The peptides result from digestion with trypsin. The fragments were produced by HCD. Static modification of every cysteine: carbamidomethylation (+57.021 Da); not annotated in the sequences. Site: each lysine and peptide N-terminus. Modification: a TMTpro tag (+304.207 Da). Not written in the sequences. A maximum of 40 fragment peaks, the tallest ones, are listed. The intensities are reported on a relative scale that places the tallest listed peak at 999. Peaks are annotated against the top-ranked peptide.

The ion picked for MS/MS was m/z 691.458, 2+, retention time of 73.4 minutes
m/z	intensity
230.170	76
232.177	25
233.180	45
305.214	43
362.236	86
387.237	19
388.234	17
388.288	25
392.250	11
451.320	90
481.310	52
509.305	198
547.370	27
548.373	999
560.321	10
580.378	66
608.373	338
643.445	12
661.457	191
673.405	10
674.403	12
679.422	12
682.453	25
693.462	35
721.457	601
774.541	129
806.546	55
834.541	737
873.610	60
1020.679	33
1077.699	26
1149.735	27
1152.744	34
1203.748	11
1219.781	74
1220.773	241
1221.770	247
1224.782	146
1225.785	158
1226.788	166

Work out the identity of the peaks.
y(1): 451.32
y(2): 548.37
y(3): 661.46
y(4): 774.54
y(5): 873.61
y(6): 1020.68
b(1): 362.24
b(2): 509.31
b(3): 608.37
b(4): 721.46
b(5): 834.54
y(3)-H2O: 643.45
a(2): 481.31
a(3): 580.38
a(4): 693.46
a(5): 806.55
p-H2O++: 682.45
tag ion: 305.21

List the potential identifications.
GFVLLPK (very high)

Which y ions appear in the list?
y1, y2, y3, y4, y5 and y6.

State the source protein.
Coronin-7 (Coro7, Q9D2V7), residues 778 to 784.